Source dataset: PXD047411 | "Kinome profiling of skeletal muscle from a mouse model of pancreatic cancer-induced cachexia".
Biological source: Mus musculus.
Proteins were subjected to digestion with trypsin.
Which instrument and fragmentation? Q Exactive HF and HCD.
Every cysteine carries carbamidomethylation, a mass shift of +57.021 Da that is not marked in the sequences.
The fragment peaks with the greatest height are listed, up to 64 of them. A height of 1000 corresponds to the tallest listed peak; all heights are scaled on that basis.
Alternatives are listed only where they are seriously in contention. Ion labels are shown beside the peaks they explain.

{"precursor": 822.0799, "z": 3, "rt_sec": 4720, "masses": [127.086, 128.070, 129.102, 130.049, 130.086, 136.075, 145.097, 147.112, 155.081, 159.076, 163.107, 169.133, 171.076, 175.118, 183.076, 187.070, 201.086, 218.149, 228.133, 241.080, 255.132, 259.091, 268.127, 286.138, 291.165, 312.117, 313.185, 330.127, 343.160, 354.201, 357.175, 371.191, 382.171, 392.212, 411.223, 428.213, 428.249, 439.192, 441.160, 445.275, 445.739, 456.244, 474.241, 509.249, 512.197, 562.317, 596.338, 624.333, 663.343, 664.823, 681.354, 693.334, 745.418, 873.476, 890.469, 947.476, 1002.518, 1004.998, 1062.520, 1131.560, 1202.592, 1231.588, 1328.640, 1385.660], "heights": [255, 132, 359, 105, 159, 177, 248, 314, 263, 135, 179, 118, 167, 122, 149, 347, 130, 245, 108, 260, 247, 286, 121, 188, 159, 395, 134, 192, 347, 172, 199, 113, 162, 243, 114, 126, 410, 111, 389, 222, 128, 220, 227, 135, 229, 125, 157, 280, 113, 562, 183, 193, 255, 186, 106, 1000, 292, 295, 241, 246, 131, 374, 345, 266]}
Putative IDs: no confident match
Measured neutral mass: 2463.218 Da